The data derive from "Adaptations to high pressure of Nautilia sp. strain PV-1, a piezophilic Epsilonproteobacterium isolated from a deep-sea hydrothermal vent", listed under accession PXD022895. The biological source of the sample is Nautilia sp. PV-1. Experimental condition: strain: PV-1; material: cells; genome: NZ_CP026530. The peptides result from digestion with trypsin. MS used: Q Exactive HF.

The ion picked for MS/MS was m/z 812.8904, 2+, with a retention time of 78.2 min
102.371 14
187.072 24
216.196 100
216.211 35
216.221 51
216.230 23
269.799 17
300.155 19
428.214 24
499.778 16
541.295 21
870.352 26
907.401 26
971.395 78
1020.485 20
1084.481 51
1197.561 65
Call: GAGEILLTSM[Oxidation]DTDGTK (prob. 0.90)
Mods: oxidation on M10
Elemental formula: C66H113N17O28S
Calculated mass: 1623.7662 Da
Precursor mass error: +0.0 ppm
Matched intensity: 58%
From protein: Imidazole glycerol phosphate synthase subunit HisF (hisF, B9L718)
Neutral mass: 1623.766 Da
Marked peaks: 187.07: internal-GE; 300.16: internal-GEI; 428.21: b5; 541.30: b6; 870.35: y8; 907.40: y9-CH4SO; 971.40: y9; 1020.49: y10-CH4SO; 1084.48: y10; 1197.56: y11